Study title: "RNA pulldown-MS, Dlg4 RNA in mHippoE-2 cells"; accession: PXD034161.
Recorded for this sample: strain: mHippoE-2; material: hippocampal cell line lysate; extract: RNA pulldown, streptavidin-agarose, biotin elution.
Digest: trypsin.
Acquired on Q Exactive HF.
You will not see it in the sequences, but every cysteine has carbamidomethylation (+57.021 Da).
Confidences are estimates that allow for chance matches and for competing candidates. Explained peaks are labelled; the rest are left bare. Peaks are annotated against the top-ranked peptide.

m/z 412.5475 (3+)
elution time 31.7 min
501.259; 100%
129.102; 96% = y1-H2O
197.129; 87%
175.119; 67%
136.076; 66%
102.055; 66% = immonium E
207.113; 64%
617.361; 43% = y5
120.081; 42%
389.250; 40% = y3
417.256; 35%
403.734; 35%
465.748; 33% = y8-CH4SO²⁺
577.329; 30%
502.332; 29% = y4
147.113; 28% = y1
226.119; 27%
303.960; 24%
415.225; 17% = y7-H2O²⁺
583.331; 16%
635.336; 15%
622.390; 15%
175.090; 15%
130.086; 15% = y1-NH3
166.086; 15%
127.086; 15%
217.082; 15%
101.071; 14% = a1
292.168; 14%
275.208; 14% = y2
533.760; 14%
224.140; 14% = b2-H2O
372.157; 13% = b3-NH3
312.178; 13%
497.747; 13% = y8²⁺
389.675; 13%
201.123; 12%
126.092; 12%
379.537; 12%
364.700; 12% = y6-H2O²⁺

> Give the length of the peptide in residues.
Peptide length = 10 residues.

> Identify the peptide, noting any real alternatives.
QLM[Oxidation]TEDLNKK (0.99)

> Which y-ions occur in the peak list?
y1, y2, y3, y4, y5 and y8.